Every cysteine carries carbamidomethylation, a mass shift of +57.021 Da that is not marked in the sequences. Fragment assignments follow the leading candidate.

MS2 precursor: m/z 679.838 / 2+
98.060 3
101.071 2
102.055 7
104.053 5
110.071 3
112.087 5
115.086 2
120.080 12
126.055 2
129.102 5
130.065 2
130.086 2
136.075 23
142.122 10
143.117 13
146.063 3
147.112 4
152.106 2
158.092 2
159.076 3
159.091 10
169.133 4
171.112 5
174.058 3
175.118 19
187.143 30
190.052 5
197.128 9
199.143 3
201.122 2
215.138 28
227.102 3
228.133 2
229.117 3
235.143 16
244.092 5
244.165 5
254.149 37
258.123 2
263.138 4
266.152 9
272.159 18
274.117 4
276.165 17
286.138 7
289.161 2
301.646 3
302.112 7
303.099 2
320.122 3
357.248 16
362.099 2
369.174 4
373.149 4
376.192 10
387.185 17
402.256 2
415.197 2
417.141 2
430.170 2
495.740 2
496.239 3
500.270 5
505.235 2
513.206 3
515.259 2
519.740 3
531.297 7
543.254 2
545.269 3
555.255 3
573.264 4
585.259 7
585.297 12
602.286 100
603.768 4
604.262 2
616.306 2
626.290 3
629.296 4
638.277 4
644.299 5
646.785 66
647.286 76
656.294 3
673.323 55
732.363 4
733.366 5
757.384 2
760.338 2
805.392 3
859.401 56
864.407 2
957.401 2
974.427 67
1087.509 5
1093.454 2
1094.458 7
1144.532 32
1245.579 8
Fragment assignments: 175.12 y1 +R | 289.16 y2 +N | 376.19 y3 +S | 505.24 y4 +E | 602.29 y5 +P | 673.32 y6 +A | 859.40 y7 +W | 974.43 y8 +D | 1087.51 y9 +I | 1144.53 y10 +G | 1245.58 y11 +T | 215.14 b2 +IT | 272.16 b3 +G | 500.27 b5 +ID | 757.38 b7 +WA | 158.09 y1-NH3 | 585.26 y5-NH3 | 656.29 y6-NH3 | 957.40 y8-NH3 | 197.13 b2-H2O | 254.15 b3-H2O | 187.14 a2 | 244.17 a3 | 143.12 internal GI-CO | 159.08 internal TG | 171.11 internal GI | 201.12 internal ID-CO | 227.10 internal PE | 229.12 internal ID | 258.12 internal WA | 274.12 internal DW-CO | 286.14 internal GID | 302.11 internal DW | 373.15 internal DWA | 387.19 internal TGID | 415.20 internal IDW | 102.06 E immonium | 112.09 R-NH3 immonium | 159.09 W immonium
Proposed peptides:
1. ITGIDWAPESNR: confident
Mods: none | Backbone bonds with an ion: 11 of 11 | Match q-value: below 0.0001 | From protein: Actin-related protein 2/3 complex subunit (zgc:86896, A0A671UDP1) | Protein positions: 55-66 | Species: Sparus aurata

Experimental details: The sample was taken from Sparus aurata. Sample details: material: skin mucus; treatment: hypoxia. Protease: trypsin. Instrument: Q Exactive.